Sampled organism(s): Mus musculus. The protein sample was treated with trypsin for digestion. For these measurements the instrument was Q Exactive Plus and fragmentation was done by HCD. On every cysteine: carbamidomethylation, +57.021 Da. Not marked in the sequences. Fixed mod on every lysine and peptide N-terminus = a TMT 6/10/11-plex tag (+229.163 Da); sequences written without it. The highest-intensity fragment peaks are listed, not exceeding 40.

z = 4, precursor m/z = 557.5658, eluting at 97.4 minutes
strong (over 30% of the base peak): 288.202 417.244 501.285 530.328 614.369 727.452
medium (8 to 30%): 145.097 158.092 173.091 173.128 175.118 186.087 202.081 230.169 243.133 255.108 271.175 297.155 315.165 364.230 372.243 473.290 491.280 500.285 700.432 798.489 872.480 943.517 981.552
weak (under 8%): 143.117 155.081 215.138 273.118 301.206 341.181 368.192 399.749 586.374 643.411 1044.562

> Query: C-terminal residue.
R, arginine.

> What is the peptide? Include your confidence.
  AAELIANSLATAGDGLIELR: secure

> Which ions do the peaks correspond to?
145.097 (int. AT-28), 155.081 (int. AT-18), 158.092 (y1-17), 173.091 (int. AT), 175.118 (y1), 186.087 (int. AN), 202.081 (int. NS), 215.138 (int. EL-28), 230.169 (intact tag), 243.133 (int. EL), 255.108 (int. ANS-18), 271.175 (y2-17), 273.118 (int. ANS), 288.202 (y2), 297.155 (int. NSL-18), 301.206 (b1), 315.165 (int. NSL), 372.243 (b2), 417.244 (y3), 473.290 (a3), 501.285 (b3), 530.328 (y4), 586.374 (a4), 614.369 (b4), 643.411 (y5), 700.432 (y6), 727.452 (b5), 798.489 (b6), 872.480 (y8), 943.517 (y9), 981.552 (b8-18), 1044.562 (y10)

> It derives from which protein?
Prohibitin 1 (Phb1, P67778), residues 220 to 239 (not unique: other genes encoding it, 1).

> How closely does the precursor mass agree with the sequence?
With a calculated m/z of 557.5678, the error comes to -3.7 ppm.

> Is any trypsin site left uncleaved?
Zero.

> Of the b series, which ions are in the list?
b1, b2, b3, b4, b5 and b6.